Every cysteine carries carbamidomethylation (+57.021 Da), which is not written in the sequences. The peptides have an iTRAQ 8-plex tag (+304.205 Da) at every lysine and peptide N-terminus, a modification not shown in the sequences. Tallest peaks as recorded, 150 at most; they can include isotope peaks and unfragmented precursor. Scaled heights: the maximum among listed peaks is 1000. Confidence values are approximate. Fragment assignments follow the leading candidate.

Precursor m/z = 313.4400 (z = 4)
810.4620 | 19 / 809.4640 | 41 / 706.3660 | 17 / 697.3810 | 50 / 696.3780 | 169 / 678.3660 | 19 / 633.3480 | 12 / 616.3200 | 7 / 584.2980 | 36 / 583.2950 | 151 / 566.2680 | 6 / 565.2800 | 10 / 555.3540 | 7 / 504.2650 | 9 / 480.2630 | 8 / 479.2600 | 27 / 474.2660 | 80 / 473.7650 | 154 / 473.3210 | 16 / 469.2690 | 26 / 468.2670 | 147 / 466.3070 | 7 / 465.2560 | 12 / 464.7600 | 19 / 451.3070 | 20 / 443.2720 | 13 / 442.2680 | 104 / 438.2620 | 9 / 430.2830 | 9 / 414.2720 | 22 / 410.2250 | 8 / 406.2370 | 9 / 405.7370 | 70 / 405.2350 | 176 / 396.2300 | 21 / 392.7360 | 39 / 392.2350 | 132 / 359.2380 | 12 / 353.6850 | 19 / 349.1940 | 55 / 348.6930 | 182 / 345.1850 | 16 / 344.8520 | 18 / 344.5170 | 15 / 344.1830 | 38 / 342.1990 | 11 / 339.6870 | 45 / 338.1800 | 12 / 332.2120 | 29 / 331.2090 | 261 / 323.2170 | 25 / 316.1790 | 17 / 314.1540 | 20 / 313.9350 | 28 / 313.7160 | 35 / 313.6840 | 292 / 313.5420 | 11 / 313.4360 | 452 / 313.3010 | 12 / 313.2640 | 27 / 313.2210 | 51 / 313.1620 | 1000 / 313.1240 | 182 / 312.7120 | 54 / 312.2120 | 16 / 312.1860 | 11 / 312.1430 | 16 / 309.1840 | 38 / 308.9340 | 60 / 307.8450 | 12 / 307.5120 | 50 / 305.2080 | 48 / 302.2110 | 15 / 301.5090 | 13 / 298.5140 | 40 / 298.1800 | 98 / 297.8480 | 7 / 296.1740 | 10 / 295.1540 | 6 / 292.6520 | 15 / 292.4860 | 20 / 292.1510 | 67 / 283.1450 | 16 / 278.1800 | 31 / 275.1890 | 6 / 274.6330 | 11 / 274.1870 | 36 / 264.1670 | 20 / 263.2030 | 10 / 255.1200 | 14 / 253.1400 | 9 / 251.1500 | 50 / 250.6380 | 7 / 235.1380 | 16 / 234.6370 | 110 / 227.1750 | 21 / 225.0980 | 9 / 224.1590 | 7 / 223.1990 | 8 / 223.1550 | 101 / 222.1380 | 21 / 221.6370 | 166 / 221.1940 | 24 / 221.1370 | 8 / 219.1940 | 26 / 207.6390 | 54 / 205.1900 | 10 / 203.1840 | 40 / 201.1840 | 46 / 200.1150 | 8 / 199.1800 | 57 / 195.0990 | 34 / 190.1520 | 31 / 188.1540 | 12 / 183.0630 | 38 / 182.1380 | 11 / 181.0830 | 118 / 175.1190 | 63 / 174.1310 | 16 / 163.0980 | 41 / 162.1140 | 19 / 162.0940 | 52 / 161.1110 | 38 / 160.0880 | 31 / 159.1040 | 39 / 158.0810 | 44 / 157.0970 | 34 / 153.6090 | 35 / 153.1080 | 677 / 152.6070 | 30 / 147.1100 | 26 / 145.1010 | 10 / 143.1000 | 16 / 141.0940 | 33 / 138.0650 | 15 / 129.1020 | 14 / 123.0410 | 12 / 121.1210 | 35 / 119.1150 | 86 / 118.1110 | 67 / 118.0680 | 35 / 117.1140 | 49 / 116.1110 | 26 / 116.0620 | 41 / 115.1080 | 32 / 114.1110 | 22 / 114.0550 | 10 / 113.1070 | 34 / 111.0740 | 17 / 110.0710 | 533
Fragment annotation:
- immonium H, 110.0710
- immonium H M+1, 111.0740
- reporter, 113.1070
- reporter, 114.1110
- reporter, 115.1080
- reporter, 116.1110
- reporter, 117.1140
- reporter, 118.1110
- reporter, 119.1150
- reporter, 121.1210
- internal GV-CO, 129.1020
- internal GV, 157.0970
- y1+, 175.1190
- internal IL-CO, 199.1800
- b1++, 221.6370
- b1++ M+1, 222.1380
- internal IL, 227.1750
- y4++, 234.6370
- y4++ M+1, 235.1380
- y2+, 274.1870
- y2+ M+1, 275.1890
- b2++, 278.1800
- y5-H2O++, 283.1450
- y5++, 292.1510
- y5++ M+1, 292.6520
- b5+++, 307.5120
- b5+++ M+1, 307.8450
- parent-H2O++++, 308.9340
- parent-NH3++++, 309.1840
- parent++++, 313.4360
- parent++++ M+1, 313.6840
- parent++++ M+2, 313.9350
- y3+, 331.2090
- y3+ M+1, 332.2120
- y6-H2O++, 339.6870
- internal ILD, 342.1990
- y6++, 348.6930
- y6++ M+1, 349.1940
- b4++, 392.2350
- b4++ M+1, 392.7360
- y7-H2O++, 396.2300
- y7++, 405.2350
- y7++ M+1, 405.7370
- y7++ M+2, 406.2370
- a1+, 414.2720
- b1+, 442.2680
- b1+ M+1, 443.2720
- y4+, 468.2670
- y4+ M+1, 469.2690
- internal ILDH, 479.2600
- internal ILDH M+1, 480.2630
- b2+, 555.3540
- y5-H2O+, 565.2800
- y5-NH3+, 566.2680
- y5+, 583.2950
- y5+ M+1, 584.2980
- y6-H2O+, 678.3660
- y6+, 696.3780
- y6+ M+1, 697.3810
- y7+, 809.4640
- y7+ M+1, 810.4620
Possible peptides:
#1 HILDHGVR (90%)
Molecular formula: C48[13C]7H91N18[15N]O14 | Theoretical neutral mass: 1249.7198 Da | Mass error: +8.8 ppm | Share of listed intensity explained: 51% | From protein: dihydrofolate reductase (PTTT1_LOCUS4579, A0A8J9SVR0) | Protein positions: 203-210 | Organism: Phaeodactylum tricornutum | Neutral mass: 1249.731 Da | Stretches of unproven order: none

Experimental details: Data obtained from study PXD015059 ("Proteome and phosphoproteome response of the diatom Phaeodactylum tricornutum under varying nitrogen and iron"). Sample: Phaeodactylum tricornutum. Experimental condition: material: cells. Protease used: trypsin. Acquisition instrument: LTQ Orbitrap Velos.